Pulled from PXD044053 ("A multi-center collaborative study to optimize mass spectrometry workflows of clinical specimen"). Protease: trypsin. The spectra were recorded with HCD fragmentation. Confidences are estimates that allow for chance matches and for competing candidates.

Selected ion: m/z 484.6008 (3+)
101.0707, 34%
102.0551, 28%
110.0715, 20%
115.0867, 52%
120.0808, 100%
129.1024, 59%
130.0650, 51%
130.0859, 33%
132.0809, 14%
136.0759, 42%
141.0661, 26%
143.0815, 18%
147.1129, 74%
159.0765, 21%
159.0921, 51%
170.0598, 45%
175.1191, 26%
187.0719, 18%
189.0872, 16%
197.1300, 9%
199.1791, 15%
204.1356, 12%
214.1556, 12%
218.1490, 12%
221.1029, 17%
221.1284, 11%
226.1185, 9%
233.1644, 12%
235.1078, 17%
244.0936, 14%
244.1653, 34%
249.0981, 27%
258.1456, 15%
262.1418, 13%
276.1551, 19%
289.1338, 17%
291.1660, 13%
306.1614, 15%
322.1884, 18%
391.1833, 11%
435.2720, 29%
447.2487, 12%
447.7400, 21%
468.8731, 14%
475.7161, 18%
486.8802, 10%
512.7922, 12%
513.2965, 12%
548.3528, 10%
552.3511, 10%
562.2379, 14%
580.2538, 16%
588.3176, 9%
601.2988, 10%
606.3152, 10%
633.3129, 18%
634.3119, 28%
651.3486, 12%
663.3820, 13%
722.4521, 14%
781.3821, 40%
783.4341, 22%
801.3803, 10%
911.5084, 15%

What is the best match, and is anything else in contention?
ADQLIQTLHAVDK (0.98)

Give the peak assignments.
  147.1129 y(1)
  262.1418 y(2)
  783.4341 y(7)
  911.5084 y(8)
  512.7922 y(9)++
  187.0719 b(2)
  129.1024 y(1)-H2O
  130.0859 y(1)-NH3
  276.1551 y(5)-H2O++
  447.2487 y(8)-H2O++
  447.7400 y(8)-NH3++
  651.3486 b(6)-H2O
  159.0765 a(2)
  322.1884 int. LHA
  101.0707 imm Q
  110.0715 imm H
  513.2965 y(9)++ isotope

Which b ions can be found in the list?
b2.

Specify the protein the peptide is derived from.
Cadherin-6 (CDH6, P55285), residues 502 to 514.

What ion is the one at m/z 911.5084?
Peak at m/z 911.5084, assigned y(8): the last 8 residues (QTLHAVDK), charge 1+.